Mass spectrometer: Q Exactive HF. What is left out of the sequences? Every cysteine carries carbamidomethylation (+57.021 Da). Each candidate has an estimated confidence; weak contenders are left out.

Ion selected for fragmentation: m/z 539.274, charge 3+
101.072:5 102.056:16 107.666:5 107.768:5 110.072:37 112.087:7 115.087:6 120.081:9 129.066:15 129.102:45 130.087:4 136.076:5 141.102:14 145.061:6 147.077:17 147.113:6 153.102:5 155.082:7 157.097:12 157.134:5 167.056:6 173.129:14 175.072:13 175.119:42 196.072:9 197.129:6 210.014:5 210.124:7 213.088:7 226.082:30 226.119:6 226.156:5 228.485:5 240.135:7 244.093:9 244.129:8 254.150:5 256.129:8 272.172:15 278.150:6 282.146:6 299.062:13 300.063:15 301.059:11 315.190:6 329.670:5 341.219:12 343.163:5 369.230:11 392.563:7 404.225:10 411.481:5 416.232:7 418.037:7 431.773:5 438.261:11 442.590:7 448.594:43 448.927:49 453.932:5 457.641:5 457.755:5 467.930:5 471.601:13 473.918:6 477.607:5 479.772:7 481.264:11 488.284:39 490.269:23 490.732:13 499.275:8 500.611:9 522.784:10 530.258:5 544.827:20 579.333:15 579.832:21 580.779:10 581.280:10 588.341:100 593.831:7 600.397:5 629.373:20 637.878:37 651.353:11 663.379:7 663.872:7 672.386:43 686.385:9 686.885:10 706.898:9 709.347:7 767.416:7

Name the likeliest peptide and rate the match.
SSS(ph)VSLTHHVGLRR (prob. 0.90)

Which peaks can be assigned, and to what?
ion	m/z
y1	175.12
y5	600.40
y6++	369.23
y8++	488.28
y9++	544.83
y10++	588.34
y11++	637.88
b2	175.07
y8-NH3++	479.77
y10-H2O++	579.33
y10-NH3++	579.83
b3-H3PO4	244.09
b4-H3PO4	343.16
a2	147.08
Imm-H	110.07
Imm-R-NH3	112.09